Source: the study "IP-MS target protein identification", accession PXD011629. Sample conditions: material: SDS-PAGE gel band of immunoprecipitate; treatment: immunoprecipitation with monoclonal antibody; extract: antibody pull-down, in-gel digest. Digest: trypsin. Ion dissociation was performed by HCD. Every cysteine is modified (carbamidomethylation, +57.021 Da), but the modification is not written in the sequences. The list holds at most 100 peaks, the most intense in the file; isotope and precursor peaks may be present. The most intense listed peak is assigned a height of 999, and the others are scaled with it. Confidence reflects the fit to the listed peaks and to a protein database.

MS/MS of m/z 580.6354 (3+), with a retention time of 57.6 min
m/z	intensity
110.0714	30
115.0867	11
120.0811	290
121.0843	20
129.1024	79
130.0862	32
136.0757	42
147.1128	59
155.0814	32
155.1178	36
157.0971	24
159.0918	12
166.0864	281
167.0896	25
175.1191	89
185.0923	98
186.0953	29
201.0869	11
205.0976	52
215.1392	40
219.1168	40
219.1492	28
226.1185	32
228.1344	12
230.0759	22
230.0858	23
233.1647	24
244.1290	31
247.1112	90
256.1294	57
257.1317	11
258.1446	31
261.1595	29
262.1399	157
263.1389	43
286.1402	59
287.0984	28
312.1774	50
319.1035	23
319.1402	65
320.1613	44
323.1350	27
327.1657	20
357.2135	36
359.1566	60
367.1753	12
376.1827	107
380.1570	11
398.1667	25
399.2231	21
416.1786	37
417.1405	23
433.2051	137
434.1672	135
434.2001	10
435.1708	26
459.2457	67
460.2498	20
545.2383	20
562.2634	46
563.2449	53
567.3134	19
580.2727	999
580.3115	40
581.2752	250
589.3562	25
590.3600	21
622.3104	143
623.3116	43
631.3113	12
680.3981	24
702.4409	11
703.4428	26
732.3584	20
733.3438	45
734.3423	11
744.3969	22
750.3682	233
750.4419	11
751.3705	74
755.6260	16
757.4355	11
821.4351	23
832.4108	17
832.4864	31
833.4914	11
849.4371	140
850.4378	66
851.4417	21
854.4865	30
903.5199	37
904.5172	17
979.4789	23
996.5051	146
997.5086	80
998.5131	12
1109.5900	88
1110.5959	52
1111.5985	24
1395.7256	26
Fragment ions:
m/z 175.1191: y1
m/z 312.1774: y2
m/z 459.2457: y3
m/z 622.3104: y4
m/z 750.3682: y5
m/z 849.4371: y6
m/z 996.5051: y7
m/z 1109.5900: y8
m/z 247.1112: b2
m/z 631.3113: b6
m/z 744.3969: b7
m/z 733.3438: y5-NH3
m/z 367.1753: y5-NH3^2
m/z 832.4108: y6-NH3
m/z 979.4789: y7-NH3
m/z 567.3134: b6-CH4SO
m/z 680.3981: b7-CH4SO
m/z 219.1168: a2
m/z 286.1402: int. N(deam)GI
m/z 399.2231: int. N(deam)GIL
m/z 110.0714: imm(H)
m/z 120.0811: imm(F)
m/z 136.0757: imm(Y)
m/z 121.0843: imm(F) iso1
m/z 460.2498: y3 iso1
m/z 623.3116: y4 iso1
m/z 734.3423: y5-NH3 iso1
m/z 751.3705: y5 iso1
m/z 850.4378: y6 iso1
m/z 851.4417: y6 iso2
m/z 997.5086: y7 iso1
m/z 998.5131: y7 iso2
m/z 1110.5959: y8 iso1
m/z 1111.5985: y8 iso2
What it could be:
#1 VM(ox)VN(deam)GILFVQYFHR (almost certain, 98%)
Calculated monoisotopic mass: 1738.8865 Da
Mass error: -1.2 ppm
Share of listed intensity explained: 35%
Bonds covered: 9 of 13
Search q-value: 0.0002
Source protein: Galectin-9 (LGALS9, O00182)
Residues: 112-125
Species: Homo sapiens
Observed mass: 1738.884 Da
Order not shown by the fragments: V1-M2, V3-I6